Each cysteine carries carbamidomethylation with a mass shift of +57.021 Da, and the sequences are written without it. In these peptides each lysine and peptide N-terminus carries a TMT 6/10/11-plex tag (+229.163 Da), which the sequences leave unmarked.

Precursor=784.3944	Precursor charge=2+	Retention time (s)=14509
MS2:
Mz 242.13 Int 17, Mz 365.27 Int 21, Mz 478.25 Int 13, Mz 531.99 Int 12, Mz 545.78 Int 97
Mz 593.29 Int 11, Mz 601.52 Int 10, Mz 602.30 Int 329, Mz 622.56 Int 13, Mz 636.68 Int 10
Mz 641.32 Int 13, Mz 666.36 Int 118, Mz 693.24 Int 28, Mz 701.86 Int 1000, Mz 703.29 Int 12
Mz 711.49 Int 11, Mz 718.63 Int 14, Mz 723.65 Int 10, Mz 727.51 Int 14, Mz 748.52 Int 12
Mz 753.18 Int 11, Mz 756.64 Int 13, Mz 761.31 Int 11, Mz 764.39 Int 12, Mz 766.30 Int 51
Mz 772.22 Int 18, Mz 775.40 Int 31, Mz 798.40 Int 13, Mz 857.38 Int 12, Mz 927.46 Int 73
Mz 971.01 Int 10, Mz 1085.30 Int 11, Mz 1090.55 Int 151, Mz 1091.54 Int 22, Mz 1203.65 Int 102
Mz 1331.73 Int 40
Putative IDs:
- YLYEEYLQAF (0.90)
Calculated monoisotopic mass: 1566.7809 Da
Matched intensity: 18%
Bond coverage: 4 of 9
From protein: ATP-binding cassette sub-family D member 3 (Abcd3, P16970)
Location: 161-170
Measured neutral mass: 1566.774 Da
Peptide ends: one end was not made by the enzyme
Peaks accounted for: b6 1090.55; b7 1203.65; b5 927.46; b8 1331.73; precursor-H2O++ 775.40; b6 iso1 1091.54

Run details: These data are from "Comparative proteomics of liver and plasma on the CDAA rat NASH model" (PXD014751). Taxon: Rattus norvegicus. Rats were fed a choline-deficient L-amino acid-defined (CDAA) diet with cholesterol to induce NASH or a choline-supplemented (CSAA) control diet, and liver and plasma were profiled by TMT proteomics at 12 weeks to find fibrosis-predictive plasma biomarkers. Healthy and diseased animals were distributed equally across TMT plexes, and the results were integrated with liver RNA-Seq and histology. Conditions of this sample: strain: Han Wistar (RjHan:WI); time: 12 weeks on diet; diet: CDAA and CSAA animals mixed in one TMT plex. Proteins were digested with trypsin. Data were collected with CID fragmentation on Orbitrap Fusion Lumos. Fragment tolerance: 0.5 m/z.